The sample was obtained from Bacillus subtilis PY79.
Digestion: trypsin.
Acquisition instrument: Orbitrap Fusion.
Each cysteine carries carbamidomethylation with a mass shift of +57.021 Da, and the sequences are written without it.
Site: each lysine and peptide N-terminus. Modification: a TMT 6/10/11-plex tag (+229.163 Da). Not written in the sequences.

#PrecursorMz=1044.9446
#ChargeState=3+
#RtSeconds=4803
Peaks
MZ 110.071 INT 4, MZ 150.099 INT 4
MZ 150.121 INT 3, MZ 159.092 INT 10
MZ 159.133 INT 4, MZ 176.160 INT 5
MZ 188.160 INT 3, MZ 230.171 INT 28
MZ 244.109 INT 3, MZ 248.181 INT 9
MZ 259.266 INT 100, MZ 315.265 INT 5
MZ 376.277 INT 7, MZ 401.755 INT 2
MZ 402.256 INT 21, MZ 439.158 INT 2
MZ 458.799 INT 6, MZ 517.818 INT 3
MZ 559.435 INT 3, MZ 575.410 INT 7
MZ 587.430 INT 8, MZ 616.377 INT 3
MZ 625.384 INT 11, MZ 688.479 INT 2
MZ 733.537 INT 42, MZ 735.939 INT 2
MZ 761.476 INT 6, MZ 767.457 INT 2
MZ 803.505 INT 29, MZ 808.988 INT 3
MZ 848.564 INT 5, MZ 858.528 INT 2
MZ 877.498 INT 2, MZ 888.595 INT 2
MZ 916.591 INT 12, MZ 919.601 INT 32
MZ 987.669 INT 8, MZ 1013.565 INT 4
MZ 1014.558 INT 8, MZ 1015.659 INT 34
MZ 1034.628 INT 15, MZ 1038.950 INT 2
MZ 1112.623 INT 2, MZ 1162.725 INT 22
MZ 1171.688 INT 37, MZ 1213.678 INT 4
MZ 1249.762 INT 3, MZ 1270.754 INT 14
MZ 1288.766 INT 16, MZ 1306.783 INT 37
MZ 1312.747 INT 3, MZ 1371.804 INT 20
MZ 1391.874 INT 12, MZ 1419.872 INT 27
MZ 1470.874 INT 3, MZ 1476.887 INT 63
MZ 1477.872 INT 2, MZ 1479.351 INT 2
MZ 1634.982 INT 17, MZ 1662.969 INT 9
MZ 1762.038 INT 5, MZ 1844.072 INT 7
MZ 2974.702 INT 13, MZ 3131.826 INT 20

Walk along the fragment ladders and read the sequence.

The precursor m/z of 1044.9446 at charge 3+ translates to a neutral mass of 3131.812 Da.

y-ion ladder, read starting at the C-terminus, from H2O plus a proton (19.018):
y1 376.277: +357.259 = K(+229.16)
y2 733.537: +357.260 = K(+229.16)
y3 848.564: +115.027 = D
y4 919.601: +71.037 = A
y5 1034.628: +115.027 = D
y6 1171.688: +137.060 = H
y7 1270.754: +99.066 = V
y8 1371.804: +101.050 = T
y9 1470.874: +99.070 = V
Intact peptide (MH+) less the final y ion: 1661.95 = an unassigned stretch

Reading the b ions from the N-terminus, with a proton (1.007) as the start:
b1 587.430: +586.423 = K(+229.16) with the terminal +229.16
b2 688.479: +101.049 = T
b3 803.505: +115.026 = D
b4 916.591: +113.086 = L/I
b5 1015.659: +99.068 = V
b6 1162.725: +147.066 = F
b7 1249.762: +87.037 = S
b8 1306.783: +57.021 = G
b9 1419.872: +113.089 = L/I
b10 1476.887: +57.015 = G
b11 1662.969: +186.082 = W
b12 1762.038: +99.069 = V

KTDIVFSGLGWVTVHDADKK matches; calculated mass 3131.815 Da. The steps do not tell L from I, so the letters chosen there are not shown by the ladders.

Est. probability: 99%
Labelled peaks: 1476.887 b10, 733.537 y2, 1171.688 y6, 1306.783 b8, 1015.659 b5, 919.601 y4, 803.505 b3, 230.171 whole tag, 1419.872 b9, 1162.725 b6, 402.256 b3^2, 1371.804 y8, 1634.982 a11, 1288.766 b8-H2O, 1034.628 y5, 1270.754 y7, 916.591 b4, 1391.874 a9, 625.384 b7^2, 159.092 W immonium, 1662.969 b11, 987.669 a5, 587.430 b1, 376.277 y1, 458.799 b4^2, 848.564 y3, 1762.038 b12, 110.071 H immonium, 1470.874 y9, 517.818 y5^2, 244.109 internal GW, 559.435 a1, 616.377 b7-H2O^2, 1249.762 b7, 439.158 internal HDAD, 735.939 y9^2, 888.595 a4, 688.479 b2, 1038.950 parent-H2O^3